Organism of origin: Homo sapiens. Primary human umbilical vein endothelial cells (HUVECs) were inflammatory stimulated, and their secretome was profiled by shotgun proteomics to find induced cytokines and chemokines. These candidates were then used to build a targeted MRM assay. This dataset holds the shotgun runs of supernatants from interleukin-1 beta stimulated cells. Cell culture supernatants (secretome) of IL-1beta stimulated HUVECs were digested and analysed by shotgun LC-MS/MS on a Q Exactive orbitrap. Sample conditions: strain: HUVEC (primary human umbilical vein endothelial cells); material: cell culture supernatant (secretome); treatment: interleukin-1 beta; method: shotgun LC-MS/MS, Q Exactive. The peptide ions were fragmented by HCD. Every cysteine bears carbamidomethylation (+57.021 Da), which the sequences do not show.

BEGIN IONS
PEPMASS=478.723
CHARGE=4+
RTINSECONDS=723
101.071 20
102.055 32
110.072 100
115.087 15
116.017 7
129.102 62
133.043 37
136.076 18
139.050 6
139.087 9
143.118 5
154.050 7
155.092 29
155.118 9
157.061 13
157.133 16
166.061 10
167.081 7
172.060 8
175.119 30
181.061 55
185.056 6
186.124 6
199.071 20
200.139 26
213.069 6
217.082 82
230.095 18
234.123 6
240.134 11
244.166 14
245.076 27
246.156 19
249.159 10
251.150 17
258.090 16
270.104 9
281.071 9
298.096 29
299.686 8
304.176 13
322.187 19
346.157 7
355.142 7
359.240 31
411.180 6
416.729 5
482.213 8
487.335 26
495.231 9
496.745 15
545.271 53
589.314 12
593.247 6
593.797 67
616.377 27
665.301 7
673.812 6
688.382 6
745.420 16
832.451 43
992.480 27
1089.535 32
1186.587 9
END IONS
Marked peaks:
- y1, 175.12
- y2, 246.16
- y3, 359.24
- y4, 487.34
- y5, 616.38
- y6, 745.42
- y7, 832.45
- y7^2+, 416.73
- y8, 992.48
- y8^2+, 496.75
- y9, 1089.54
- y9^2+, 545.27
- y10, 1186.59
- y10^2+, 593.80
- y11^2+, 673.81
- y12^3+, 495.23
- b2, 245.08
- y5-18^2+, 299.69
- y11-17^2+, 665.30
- a2, 217.08
- internal-CP-28, 230.10
- internal-IH, 251.15
- internal-CP, 258.09
- internal-HC-28, 270.10
- internal-HC, 298.10
- internal-AIH, 322.19
- internal-CPP, 355.14
- internal-IHC, 411.18
- Imm-E, 102.06
- Imm-H, 110.07
- Imm-C(cam), 133.04
Peptide call: DEAIHCPPCSEEKLAR 99%
Modifications: only the fixed ones
Chemical formula: C78H126N24O28S2
Intensity explained: 64%
Bond coverage: 13 of 15
Organism: Homo sapiens